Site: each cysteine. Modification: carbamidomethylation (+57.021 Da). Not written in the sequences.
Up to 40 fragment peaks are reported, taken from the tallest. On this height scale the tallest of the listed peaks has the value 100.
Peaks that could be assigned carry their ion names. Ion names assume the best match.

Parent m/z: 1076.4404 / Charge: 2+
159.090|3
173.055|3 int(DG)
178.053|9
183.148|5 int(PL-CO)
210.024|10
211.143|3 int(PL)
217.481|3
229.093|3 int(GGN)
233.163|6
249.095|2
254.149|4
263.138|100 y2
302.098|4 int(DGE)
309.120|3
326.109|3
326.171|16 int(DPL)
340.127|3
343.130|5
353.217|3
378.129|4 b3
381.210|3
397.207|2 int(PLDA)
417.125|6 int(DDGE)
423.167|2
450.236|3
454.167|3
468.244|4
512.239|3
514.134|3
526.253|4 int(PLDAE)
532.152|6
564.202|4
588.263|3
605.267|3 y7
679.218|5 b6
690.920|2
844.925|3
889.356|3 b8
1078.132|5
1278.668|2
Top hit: FDDGEDPLDAESQQGGGGNPF
Est. probability: 90%
Mods: none
Precursor error: -0.1 ppm
Share of listed intensity explained: 62%
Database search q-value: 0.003
Protein: DnaJ homolog subfamily C member 3 (Dnajc3, Q91YW3)
Protein positions: 458-478
Termini: one end was not made by the enzyme
Order taken from the database: F1-D3, G4-D6, P7-L8, D9-Q14, G15-N19, P20-F21

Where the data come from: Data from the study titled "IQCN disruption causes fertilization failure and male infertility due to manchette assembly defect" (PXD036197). Taxonomy: Mus musculus. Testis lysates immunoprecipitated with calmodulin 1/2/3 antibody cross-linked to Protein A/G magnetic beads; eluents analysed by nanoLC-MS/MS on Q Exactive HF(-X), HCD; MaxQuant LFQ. The sample: strain: C57BL/6J; material: testis; time: 8 weeks of age; extract: calmodulin immunoprecipitation eluate. The digestion used trypsin. Note that the instrument was Q Exactive HF. Peaks come from MaxQuant's processed lists, in which most multiply charged fragments are given as 1+.